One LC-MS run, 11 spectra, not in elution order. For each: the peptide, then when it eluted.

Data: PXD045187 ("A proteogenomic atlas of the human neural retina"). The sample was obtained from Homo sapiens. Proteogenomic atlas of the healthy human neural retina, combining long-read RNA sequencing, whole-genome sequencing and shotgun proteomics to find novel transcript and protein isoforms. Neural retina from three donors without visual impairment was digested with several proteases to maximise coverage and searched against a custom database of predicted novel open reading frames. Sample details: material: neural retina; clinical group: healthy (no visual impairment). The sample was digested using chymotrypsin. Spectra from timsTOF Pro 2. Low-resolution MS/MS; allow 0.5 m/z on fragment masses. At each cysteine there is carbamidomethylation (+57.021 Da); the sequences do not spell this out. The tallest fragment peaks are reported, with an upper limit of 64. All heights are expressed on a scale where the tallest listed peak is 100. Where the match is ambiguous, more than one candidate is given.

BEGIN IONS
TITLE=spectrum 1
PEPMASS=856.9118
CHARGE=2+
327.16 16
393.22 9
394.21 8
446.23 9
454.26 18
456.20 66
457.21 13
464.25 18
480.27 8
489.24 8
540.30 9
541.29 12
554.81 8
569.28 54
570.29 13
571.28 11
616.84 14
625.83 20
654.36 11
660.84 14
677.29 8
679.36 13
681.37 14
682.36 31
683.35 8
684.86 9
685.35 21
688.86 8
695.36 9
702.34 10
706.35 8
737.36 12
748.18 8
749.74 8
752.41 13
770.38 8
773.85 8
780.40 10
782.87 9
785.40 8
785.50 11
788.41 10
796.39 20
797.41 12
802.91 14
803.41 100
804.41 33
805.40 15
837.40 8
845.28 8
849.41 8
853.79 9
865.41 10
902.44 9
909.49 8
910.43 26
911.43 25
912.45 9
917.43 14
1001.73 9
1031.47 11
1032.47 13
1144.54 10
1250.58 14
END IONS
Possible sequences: {"YYEILNNPELACTL": "99%"}
Peak annotations: 803.41 -> y7 | 456.20 -> b3 | 569.28 -> b4 | 804.41 -> y7+i | 682.36 -> b5 | 910.43 -> b7 | 796.39 -> b6 | 464.25 -> y4 | 327.16 -> b2 | 917.43 -> y8 | 570.29 -> b4+i | 457.21 -> b3+i | 541.29 -> a4 | 797.41 -> b6+i | 1031.47 -> y9 | 654.36 -> a5 | 1144.54 -> y10 | 393.22 -> y3 | 446.23 -> y4-H2O | 683.35 -> b5+i | 706.35 -> y6 | 785.40 -> y7-H2O
Retention time: 41.3 min

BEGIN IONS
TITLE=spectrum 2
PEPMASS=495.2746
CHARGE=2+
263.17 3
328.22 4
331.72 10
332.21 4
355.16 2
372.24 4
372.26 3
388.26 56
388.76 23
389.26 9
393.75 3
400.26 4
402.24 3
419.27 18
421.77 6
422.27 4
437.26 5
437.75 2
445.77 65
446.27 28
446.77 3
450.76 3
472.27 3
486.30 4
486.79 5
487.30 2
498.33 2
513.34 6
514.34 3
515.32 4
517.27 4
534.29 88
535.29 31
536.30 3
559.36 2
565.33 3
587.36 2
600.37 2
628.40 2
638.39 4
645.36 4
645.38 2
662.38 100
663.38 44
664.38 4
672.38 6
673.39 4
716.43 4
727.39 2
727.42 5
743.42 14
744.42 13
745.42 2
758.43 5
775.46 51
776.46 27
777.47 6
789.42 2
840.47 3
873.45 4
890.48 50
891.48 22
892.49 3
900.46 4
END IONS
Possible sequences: {"VDLKDRPF": "99%"}
Peak annotations: 662.38 -> y5 | 534.29 -> y4 | 445.77 -> y7²⁺ | 388.26 -> y6²⁺ | 775.46 -> y6 | 890.48 -> y7 | 663.38 -> y5+i | 535.29 -> y4+i | 776.46 -> y6+i | 891.48 -> y7+i | 419.27 -> y3 | 331.72 -> y5²⁺ | 758.43 -> y6-NH3 | 727.42 -> b6 | 328.22 -> b3 | 645.36 -> y5-NH3 | 517.27 -> y4-NH3 | 873.45 -> y7-NH3 | 263.17 -> y2 | 402.24 -> y3-NH3
Retention time: 19.7 min

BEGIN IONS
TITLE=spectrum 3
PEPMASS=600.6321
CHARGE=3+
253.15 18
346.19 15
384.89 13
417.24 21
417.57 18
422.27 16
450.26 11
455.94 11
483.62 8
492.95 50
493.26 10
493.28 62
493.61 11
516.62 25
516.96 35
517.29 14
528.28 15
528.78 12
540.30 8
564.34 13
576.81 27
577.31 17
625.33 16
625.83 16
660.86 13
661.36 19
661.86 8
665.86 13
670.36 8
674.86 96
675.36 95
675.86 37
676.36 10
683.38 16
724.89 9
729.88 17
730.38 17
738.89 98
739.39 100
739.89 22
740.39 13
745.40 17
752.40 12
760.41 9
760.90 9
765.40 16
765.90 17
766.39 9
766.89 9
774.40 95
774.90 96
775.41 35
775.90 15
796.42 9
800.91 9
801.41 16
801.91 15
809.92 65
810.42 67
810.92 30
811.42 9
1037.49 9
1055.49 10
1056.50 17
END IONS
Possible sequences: {"AHHFGKEFTPPVQAAY": "99%"}
Peak annotations: 738.89 -> b13²⁺ | 674.86 -> b12²⁺ | 774.40 -> b14²⁺ | 809.92 -> b15²⁺ | 493.28 -> b4 | 516.96 -> b14³⁺ | 576.81 -> b10²⁺ | 661.36 -> b6-NH3 | 253.15 -> y2 | 745.40 -> y7 | 625.33 -> b11²⁺ | 528.28 -> b9²⁺ | 346.19 -> b3 | 1055.49 -> b9 | 796.42 -> y14²⁺
Retention time: 20.7 min

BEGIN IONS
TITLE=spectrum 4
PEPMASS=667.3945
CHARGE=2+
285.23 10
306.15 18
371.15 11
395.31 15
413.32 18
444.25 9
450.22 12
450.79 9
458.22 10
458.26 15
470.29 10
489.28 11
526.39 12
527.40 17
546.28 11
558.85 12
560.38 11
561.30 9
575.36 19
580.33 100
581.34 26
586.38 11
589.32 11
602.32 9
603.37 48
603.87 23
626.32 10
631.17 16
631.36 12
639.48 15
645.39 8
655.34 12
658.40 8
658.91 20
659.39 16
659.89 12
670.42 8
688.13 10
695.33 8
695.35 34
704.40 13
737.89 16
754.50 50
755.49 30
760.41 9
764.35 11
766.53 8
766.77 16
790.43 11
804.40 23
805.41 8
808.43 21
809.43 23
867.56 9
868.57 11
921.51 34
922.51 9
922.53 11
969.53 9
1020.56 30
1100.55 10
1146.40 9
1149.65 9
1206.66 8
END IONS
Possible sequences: {"KGKVLIDIREY": "99%"}
Peak annotations: 580.33 -> y4 | 754.50 -> b7 | 603.37 -> y10²⁺ | 695.35 -> y5 | 921.51 -> y7 | 1020.56 -> y8 | 755.49 -> b7+i | 581.34 -> y4+i | 808.43 -> y6 | 413.32 -> b4 | 639.48 -> b6 | 395.31 -> b4-H2O | 526.39 -> b5 | 450.22 -> y3-NH3 | 790.43 -> y6-H2O | 867.56 -> b8 | 922.51 -> y7+i | 658.40 -> parent-H2O²⁺
Retention time: 21.3 min

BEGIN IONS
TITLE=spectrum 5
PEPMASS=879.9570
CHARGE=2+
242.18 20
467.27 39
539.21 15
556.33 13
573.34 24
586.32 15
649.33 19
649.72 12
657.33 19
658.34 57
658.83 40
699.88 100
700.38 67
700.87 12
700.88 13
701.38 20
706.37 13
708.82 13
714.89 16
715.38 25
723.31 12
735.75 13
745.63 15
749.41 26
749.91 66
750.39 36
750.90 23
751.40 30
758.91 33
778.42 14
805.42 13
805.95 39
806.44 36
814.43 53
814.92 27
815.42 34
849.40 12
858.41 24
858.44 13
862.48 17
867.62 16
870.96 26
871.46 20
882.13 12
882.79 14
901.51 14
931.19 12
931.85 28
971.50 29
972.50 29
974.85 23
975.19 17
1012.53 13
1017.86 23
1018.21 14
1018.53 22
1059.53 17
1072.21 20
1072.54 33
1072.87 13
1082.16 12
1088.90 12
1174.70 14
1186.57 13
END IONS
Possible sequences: {"TGVKELDDISQEIAQL": "99%"}
Peak annotations: 658.34 -> b12²⁺ | 814.43 -> b15²⁺ | 750.39 -> b14²⁺ | 971.50 -> b9 | 870.96 -> parent-H2O²⁺ | 715.38 -> a7 | 858.41 -> b8 | 573.34 -> y5 | 242.18 -> y2-H2O | 901.51 -> y8 | 1186.57 -> b11 | 556.33 -> y5-NH3
Retention time: 40.2 min

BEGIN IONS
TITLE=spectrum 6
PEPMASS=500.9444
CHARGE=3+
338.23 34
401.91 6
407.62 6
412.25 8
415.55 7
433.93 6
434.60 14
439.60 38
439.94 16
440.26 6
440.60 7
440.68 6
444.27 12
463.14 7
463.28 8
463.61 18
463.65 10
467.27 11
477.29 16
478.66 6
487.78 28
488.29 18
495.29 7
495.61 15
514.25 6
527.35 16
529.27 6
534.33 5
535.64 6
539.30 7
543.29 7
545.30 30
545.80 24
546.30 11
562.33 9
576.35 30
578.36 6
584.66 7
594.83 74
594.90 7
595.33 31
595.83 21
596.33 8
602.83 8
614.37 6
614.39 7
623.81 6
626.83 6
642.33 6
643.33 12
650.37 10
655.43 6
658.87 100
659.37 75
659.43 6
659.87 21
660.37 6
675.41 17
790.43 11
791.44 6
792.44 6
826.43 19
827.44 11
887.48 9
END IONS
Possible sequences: {"ALKVDSPDVKRCL": "99%"}
Peak annotations: 658.87 -> y11²⁺ | 594.83 -> y10²⁺ | 439.60 -> y11³⁺ | 338.23 -> y5²⁺ | 545.30 -> y9²⁺ | 576.35 -> y4 | 487.78 -> y8²⁺ | 826.43 -> b8 | 463.61 -> b9²⁺ | 675.41 -> y5 | 527.35 -> b5 or b10²⁺ | 444.27 -> y7²⁺ | 827.44 -> b8+i | 790.43 -> y6 | 887.48 -> y7 | 412.25 -> b4 | 614.39 -> b6 | 791.44 -> y6+i
Retention time: 17.7 min

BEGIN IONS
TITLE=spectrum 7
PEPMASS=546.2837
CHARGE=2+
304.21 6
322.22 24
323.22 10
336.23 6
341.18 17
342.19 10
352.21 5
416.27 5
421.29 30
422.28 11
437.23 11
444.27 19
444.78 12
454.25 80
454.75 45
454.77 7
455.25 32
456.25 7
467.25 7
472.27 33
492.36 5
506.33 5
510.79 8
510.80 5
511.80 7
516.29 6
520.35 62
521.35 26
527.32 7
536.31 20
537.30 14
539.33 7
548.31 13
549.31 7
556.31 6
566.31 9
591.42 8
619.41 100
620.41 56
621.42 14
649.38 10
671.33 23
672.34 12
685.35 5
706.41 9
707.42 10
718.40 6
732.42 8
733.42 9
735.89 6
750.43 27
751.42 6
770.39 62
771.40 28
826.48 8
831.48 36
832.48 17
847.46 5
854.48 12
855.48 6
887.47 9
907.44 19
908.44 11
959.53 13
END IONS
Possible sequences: {"ALHVDITHW": "99%"}
Peak annotations: 454.25 -> y7²⁺ | 770.39 -> y6 | 421.29 -> b4 | 771.40 -> y6+i | 750.43 -> b7 | 322.22 -> b3 | 671.33 -> y5 | 536.31 -> b5 | 907.44 -> y7 | 672.34 -> y5+i | 908.44 -> y7+i | 422.28 -> b4+i | 342.19 -> y2 | 649.38 -> b6 | 887.47 -> b8 | 510.79 -> y8²⁺ | 732.42 -> b7-H2O | 751.42 -> b7+i | 304.21 -> b3-H2O | 336.23 -> y5²⁺ | 556.31 -> y4
Retention time: 28.0 min

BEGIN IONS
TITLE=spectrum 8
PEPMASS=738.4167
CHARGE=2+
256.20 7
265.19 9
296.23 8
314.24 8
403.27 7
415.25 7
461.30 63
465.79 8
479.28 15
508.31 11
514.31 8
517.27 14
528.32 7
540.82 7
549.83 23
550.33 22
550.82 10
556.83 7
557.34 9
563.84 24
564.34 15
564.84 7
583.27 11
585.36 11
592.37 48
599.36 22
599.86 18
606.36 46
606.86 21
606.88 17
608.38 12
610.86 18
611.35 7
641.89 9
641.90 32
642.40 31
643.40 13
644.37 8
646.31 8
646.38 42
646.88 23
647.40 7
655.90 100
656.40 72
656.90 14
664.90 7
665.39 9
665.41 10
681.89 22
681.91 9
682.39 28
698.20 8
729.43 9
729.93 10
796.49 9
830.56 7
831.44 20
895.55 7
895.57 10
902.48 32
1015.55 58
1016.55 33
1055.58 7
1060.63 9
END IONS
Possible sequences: {"IAACTEKKIPVVF": "99%"}
Peak annotations: 655.90 -> b12²⁺ | 461.30 -> y4 | 1015.55 -> b9 | 606.36 -> b11²⁺ | 1016.55 -> b9+i | 902.48 -> b8 | 681.89 -> y12²⁺ | 610.86 -> y10²⁺ | 517.27 -> b5 | 729.43 -> parent-H2O²⁺ | 1060.63 -> y9 | 265.19 -> y2 | 646.31 -> b6 | 830.56 -> y7 | 256.20 -> b3 | 556.83 -> b10²⁺
Retention time: 26.0 min

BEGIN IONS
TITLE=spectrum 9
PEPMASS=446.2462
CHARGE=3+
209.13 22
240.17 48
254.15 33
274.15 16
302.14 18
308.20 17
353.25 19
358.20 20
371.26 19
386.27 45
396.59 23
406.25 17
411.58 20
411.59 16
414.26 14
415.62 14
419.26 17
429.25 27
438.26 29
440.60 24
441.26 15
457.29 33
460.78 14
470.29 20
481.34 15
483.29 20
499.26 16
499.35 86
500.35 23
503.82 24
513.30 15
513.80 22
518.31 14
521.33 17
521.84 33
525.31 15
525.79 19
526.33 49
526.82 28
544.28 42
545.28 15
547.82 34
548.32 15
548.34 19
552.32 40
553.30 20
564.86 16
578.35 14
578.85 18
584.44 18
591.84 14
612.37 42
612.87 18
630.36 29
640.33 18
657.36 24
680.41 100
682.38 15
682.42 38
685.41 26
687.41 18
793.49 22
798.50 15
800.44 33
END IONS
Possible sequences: {"NKDWIKEKIY": "99%"}
Peak annotations: 680.41 -> y5 | 526.33 -> b4-H2O | 386.27 -> b9³⁺ | 544.28 -> b4 | 552.32 -> y4 | 547.82 -> y8²⁺ | 521.84 -> b8²⁺ | 657.36 -> b5 | 440.60 -> parent-H2O³⁺ | 793.49 -> y6 | 358.20 -> b3 | 553.30 -> y4+i | 545.28 -> b4+i | 578.35 -> b9²⁺
Retention time: 18.8 min

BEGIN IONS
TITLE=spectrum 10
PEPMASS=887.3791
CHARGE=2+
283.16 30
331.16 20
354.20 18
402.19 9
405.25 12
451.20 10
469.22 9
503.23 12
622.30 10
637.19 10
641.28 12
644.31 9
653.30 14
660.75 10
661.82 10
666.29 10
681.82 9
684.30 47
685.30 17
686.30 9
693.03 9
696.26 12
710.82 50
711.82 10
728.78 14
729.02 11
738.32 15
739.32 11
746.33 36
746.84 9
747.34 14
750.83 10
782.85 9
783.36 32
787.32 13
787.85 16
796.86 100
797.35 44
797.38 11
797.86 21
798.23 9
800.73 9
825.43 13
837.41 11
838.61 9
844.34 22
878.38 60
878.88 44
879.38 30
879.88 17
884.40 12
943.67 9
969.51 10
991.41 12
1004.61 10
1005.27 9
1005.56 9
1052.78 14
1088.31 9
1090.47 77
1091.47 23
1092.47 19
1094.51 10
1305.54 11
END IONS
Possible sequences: {"SSVSSHDSGFVSQDATY": "99%"}
Peak annotations: 796.86 -> b16²⁺ | 1090.47 -> b11 | 878.38 -> parent-H2O²⁺ | 710.82 -> b14²⁺ | 684.30 -> y6 | 746.33 -> b15²⁺ | 783.36 -> y7 | 283.16 -> y2 | 1091.47 -> b11+i | 844.34 -> b9 | 354.20 -> y3 | 685.30 -> y6+i | 787.32 -> b8 | 991.41 -> b10 | 1305.54 -> b13 | 451.20 -> y4-H2O | 666.29 -> y6-H2O | 750.83 -> y14²⁺ | 469.22 -> y4
Retention time: 19.8 min

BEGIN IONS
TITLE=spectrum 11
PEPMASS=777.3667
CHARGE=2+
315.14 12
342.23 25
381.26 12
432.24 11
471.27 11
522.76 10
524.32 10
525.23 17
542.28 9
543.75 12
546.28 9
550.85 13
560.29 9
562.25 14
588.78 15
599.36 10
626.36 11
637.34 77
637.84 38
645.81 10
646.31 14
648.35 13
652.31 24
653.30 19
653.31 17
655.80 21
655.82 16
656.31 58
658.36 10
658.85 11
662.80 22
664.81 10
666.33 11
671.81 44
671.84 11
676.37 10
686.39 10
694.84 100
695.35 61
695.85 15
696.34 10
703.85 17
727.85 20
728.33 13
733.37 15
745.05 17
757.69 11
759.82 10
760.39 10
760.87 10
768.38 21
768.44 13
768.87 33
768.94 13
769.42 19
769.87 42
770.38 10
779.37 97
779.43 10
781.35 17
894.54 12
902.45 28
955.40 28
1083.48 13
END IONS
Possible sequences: {"VLEEKSSEKNEDF": "99%"}
Peak annotations: 694.84 -> b12²⁺ | 637.34 -> b11²⁺ | 902.45 -> b8 | 955.40 -> y8 | 342.23 -> b3 | 652.31 -> y5 | 768.38 -> parent-H2O²⁺ | 727.85 -> y12²⁺ | 781.35 -> y6 | 1083.48 -> y9 | 471.27 -> b4 | 686.39 -> b6 | 599.36 -> b5 | 524.32 -> y4 | 542.28 -> y9²⁺
Retention time: 12.7 min